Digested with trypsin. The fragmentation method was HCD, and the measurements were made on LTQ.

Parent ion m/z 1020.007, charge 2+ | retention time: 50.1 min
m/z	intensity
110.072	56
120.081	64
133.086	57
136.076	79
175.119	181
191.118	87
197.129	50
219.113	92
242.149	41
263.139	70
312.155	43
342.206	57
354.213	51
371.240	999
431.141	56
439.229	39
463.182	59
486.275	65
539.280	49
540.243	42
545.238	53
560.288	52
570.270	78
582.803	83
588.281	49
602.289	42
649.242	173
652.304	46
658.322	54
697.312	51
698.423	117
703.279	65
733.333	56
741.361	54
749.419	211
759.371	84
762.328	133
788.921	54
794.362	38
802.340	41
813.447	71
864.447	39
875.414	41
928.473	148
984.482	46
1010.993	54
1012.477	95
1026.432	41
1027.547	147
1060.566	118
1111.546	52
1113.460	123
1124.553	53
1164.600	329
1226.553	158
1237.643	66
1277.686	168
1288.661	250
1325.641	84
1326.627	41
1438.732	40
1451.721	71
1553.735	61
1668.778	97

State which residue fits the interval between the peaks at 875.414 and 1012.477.
The residue matching the gap of 137.063 is histidine (H), residue mass 137.059.

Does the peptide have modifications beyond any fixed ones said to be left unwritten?
None to report.

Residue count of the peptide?
A total of 18 residues.

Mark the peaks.
- 175.119: y1 +R
- 371.240: y3 +PV
- 698.423: y6 +IVD
- 813.447: y7 +D
- 928.473: y8 +D
- 1027.547: y9 +V
- 1164.600: y10 +H
- 582.803: y10++
- 1277.686: y11 +I
- 788.921: y14++ +ADI
- 984.482: y17++ +FED
- 219.113: b2 +AF
- 463.182: b4 +ED
- 649.242: b6 +AD
- 762.328: b7 +I
- 875.414: b8 +I
- 1012.477: b9 +H
- 1111.546: b10 +V
- 1553.735: b14
- 1668.778: b15 +D
- 354.213: y3-NH3
- 191.118: a2
- 1010.993: p-H2O++
- 197.129: internal PV
- 312.155: internal VDP
- 431.141: internal EDAD
- 110.072: H immonium
- 120.081: F immonium

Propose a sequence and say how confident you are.
AFEDADIIHVDDIVDPVR [0.99]

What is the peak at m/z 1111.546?
m/z 1111.546, ion b10, the first 10 residues (AFEDADIIHV), charge 1+.

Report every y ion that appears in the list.
y1, y3, y6, y7, y8, y9, y10, y11, y14 and y17.

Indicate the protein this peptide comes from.
Obg-like ATPase 1 (YchF1, Q9SA73), residues 128 to 145.

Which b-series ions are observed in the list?
b2, b4, b6, b7, b8, b9, b10, b14 and b15.